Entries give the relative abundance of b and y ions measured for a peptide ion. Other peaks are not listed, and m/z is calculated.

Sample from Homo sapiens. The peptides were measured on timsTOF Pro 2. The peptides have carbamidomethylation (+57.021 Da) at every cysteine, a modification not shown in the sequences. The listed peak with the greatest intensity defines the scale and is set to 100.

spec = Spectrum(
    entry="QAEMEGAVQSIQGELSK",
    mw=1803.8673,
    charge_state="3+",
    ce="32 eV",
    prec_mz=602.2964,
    mz=[200.103, 234.145, 329.146, 347.229, 431.237, 460.186, 533.293, 589.229, 646.250, 661.352, 717.287, 738.872, 774.436, 816.356, 861.468, 989.526, 1088.595],
    intensity=[38, 89, 15, 56, 99, 39, 66, 13, 24, 61, 59, 11, 24, 77, 100, 62, 25],
    ion=["b2", "y2", "b3", "y3", "y8++", "b4", "y5", "b5", "b6", "y6", "b7", "y14++", "y7", "b8", "y8", "y9", "y10"]
)

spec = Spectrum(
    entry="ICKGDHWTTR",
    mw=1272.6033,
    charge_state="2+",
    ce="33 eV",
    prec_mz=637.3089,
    mz=[274.122, 276.167, 377.214, 402.217, 563.294, 574.265, 700.353, 711.324, 815.379, 872.401, 897.404, 1000.496, 1160.527],
    intensity=[9, 51, 100, 59, 34, 10, 61, 21, 39, 73, 19, 65, 20],
    ion=["b2", "y2", "y3", "b3", "y4", "b5", "y5", "b6", "y6", "y7", "b7", "y8", "y9"]
)

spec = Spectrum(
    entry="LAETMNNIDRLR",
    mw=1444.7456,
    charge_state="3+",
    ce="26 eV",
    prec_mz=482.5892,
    mz=[444.304, 450.754, 516.274, 566.798, 631.320, 666.838],
    intensity=[92, 54, 35, 33, 100, 57],
    ion=["y3", "y7++", "y8++", "y9++", "y10++", "y11++"]
)

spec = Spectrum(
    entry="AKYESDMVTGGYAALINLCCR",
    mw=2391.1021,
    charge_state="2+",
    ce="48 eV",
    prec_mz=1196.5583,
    mz=[363.203, 694.304, 722.307, 835.391, 948.475, 1025.461, 1253.613, 1302.567, 1367.656],
    intensity=[85, 52, 100, 43, 24, 100, 50, 57, 24],
    ion=["b3", "b6", "y5", "y6", "y7", "b9", "y10", "b12", "y12"]
)

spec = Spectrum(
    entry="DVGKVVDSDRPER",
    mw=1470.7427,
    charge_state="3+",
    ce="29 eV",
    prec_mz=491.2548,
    mz=[272.124, 279.161, 304.162, 336.675, 380.191, 401.214, 437.704, 458.225, 487.239, 499.287, 536.773, 557.315, 598.356, 600.820, 629.331, 672.342, 713.383, 759.374, 874.401, 973.470],
    intensity=[7, 32, 5, 12, 38, 18, 16, 5, 51, 17, 58, 15, 6, 17, 100, 3, 6, 3, 5, 10],
    ion=["b3", "y4++", "y2", "y5++", "y6++", "y3", "y7++", "b9++", "y8++", "b5", "y9++", "y4", "b6", "y10++", "y11++", "y5", "b7", "y6", "y7", "y8"]
)

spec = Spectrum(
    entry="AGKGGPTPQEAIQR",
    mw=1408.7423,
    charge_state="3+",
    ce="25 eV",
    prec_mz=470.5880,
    mz=[416.262, 421.230, 487.299, 520.280, 569.304, 616.341, 744.400, 794.416],
    intensity=[100, 36, 55, 33, 71, 32, 29, 13],
    ion=["y3", "y7++", "y4", "y9++", "b7", "y5", "y6", "b9"]
)

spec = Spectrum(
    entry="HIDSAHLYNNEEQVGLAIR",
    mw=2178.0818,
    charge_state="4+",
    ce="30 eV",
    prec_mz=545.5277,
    mz=[359.240, 387.698, 469.230, 524.246, 529.346, 583.273, 628.414, 647.794, 712.315, 756.473, 774.389, 885.515],
    intensity=[25, 33, 68, 84, 52, 100, 9, 20, 41, 39, 28, 41],
    ion=["y3", "b7++", "b8++", "b5", "y5", "b10++", "y6", "b11++", "b12++", "y7", "b7", "y8"]
)

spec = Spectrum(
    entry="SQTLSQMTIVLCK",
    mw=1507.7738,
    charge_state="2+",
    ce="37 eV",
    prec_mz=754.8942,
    mz=[216.098, 307.143, 317.146, 420.228, 430.230, 517.262, 519.296, 632.380, 645.320, 733.428, 776.361, 864.468, 990.492, 992.527, 1079.559, 1192.643, 1293.691],
    intensity=[62, 62, 100, 49, 36, 54, 82, 14, 30, 82, 34, 73, 28, 19, 82, 45, 41],
    ion=["b2", "y2", "b3", "y3", "b4", "b5", "y4", "y5", "b6", "y6", "b7", "y7", "b9", "y8", "y9", "y10", "y11"]
)

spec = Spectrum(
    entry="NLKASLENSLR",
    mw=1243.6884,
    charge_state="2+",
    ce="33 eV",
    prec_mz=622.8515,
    mz=[356.229, 375.235, 427.266, 489.278, 618.321, 627.382, 731.405, 756.425, 818.437, 889.474, 1017.569, 1070.584, 1130.653],
    intensity=[24, 21, 22, 25, 56, 22, 21, 6, 41, 100, 27, 13, 23],
    ion=["b3", "y3", "b4", "y4", "y5", "b6", "y6", "b7", "y7", "y8", "y9", "b10", "y10"]
)